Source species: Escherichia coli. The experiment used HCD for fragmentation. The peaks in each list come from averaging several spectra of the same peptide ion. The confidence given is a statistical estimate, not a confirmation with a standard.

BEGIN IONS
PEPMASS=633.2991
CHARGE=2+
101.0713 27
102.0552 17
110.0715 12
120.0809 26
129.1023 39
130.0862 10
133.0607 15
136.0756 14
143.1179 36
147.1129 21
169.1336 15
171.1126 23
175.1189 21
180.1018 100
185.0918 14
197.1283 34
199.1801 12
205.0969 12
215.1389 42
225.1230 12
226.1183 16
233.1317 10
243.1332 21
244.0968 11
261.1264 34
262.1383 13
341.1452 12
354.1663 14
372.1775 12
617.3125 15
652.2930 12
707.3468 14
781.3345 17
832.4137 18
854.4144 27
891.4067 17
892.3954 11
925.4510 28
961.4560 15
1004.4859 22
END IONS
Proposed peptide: DPQAFNEAFAR, probability 0.90
Modified residues: none; Calculated mass: 1264.5836 Da; Bond coverage: 4 of 10; Protein match: Catalase-peroxidase (katG, P13029); Residues: 396-406; Organism: Escherichia coli
Explained peaks: imm. Q at 101.0713, imm. E at 102.0552, imm. F at 120.0809, y1 at 175.1189, a2 at 185.0918, b3 at 341.1452, y6 at 707.3468, y7 at 854.4144, y8 at 925.4510